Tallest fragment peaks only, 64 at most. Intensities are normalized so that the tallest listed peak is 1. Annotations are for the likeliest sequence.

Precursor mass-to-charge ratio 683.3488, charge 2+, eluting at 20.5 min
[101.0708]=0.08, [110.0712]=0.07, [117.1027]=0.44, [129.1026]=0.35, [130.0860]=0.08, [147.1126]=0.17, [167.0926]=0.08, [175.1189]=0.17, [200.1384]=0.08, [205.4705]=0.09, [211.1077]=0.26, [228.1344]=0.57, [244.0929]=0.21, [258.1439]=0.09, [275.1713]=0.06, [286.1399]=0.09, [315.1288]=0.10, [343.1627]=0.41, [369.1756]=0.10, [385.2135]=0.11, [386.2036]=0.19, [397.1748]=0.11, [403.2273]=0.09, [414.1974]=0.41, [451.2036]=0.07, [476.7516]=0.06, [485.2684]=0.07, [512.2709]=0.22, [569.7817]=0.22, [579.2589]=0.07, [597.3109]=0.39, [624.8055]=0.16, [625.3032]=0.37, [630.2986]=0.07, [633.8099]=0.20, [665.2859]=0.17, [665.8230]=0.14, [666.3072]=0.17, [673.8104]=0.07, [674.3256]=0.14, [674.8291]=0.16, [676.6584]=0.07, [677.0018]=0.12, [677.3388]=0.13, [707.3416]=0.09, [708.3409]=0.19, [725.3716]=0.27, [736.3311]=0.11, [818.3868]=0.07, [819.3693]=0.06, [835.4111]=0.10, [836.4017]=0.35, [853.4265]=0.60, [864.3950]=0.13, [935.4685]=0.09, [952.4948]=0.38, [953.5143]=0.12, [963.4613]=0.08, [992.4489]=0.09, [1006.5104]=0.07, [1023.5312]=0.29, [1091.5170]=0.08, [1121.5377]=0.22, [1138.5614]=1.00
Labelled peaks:
- imm. Q, 101.0708
- imm. H, 110.0712
- y1-H2O, 129.1026
- y1-NH3, 130.0860
- y1, 147.1126
- a2, 200.1384
- b2-NH3, 211.1077
- b2, 228.1344
- int(QD), 244.0929
- y2-NH3, 258.1439
- y2, 275.1713
- int(DAV), 286.1399
- int(QDA), 315.1288
- b3, 343.1627
- y3-NH3, 386.2036
- b4-NH3, 397.1748
- y3, 403.2273
- b4, 414.1974
- int(QQH[+57.0215]), 451.2036
- y7²⁺, 476.7516
- y8²⁺, 512.2709
- y9²⁺, 569.7817
- int(QQH[+57.0215]Q), 579.2589
- y4, 597.3109
- y10-H2O²⁺, 624.8055
- y10-NH3²⁺, 625.3032
- y10²⁺, 633.8099
- prec-NH3²⁺, 674.8291
- y5-NH3, 708.3409
- y5, 725.3716
- y6-NH3, 836.4017
- y6, 853.4265
- y7-NH3, 935.4685
- y7, 952.4948
- b8, 963.4613
- y8-NH3, 1006.5104
- y8, 1023.5312
- b9, 1091.5170
- y9-NH3, 1121.5377
- y9, 1138.5614
Top candidate: VQDAVQQH[+57.0215]QQK (strong, 90%)
Modified residues: carbamidomethylation on H8
Elemental formula: C56H92N20O20
Monoisotopic mass: 1364.6797 Da
Intensity explained: 76%
Protein match: ATPase family AAA domain-containing protein 3A (ATAD3A, Q9NVI7)
Protein's organism: Homo sapiens

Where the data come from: Sample origin: Homo sapiens. The digest was prepared with trypsin. MS2 spectra: HCD, acquired on Q Exactive HF.